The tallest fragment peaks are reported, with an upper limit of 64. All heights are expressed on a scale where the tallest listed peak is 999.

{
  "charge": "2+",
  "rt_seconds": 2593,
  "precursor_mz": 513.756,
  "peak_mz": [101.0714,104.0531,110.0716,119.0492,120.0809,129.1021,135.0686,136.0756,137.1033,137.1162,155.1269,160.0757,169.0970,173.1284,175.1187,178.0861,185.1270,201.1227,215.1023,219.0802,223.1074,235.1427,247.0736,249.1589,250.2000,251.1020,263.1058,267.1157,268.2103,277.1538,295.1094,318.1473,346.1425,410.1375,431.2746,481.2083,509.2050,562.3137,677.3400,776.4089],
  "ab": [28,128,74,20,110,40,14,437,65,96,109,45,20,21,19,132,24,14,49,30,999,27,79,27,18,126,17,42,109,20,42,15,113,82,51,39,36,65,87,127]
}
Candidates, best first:
- SYVDMYLK[Label:13C(6)15N(2)] [secure, 99%]
Modified residues: a heavy SILAC label on K8
Chemical formula: C41[13C]6H71N7[15N]2O14S
Share of listed intensity explained: 80%
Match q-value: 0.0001
Taxon: Homo sapiens
Neutral mass: 1025.497 Da
Order not fixed by the main ion series: S1-Y2
Fragment matches:
104.05: immonium M
136.08: immonium Y
137.12: y(1)-H2O+
155.13: y(1)+
215.10: int(VD)
219.08: int(DM-CO)
223.11: a(2)+
247.07: int(DM)
249.16: int(YL-CO)
250.20: y(2)-H2O+
251.10: b(2)+
267.12: int(MY-CO)
268.21: y(2)+
277.15: int(YL)
295.11: int(MY)
346.14: int(VDM)
410.14: int(DMY)
431.27: y(3)+
509.21: int(YVDM)
562.31: y(4)+
677.34: y(5)+
776.41: y(6)+

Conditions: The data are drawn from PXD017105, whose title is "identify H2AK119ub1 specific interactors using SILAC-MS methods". Sample species: Homo sapiens. Recorded for this sample: strain: HEK293T; material: nuclear extract pull-down; extract: mononucleosome pull-down, in-gel digest; bait: H2AK119ub1 mononucleosome and unmodified H2A mononucleosome mixed. Digestion of the proteins employed trypsin. MS2 spectra: HCD, acquired on Q Exactive.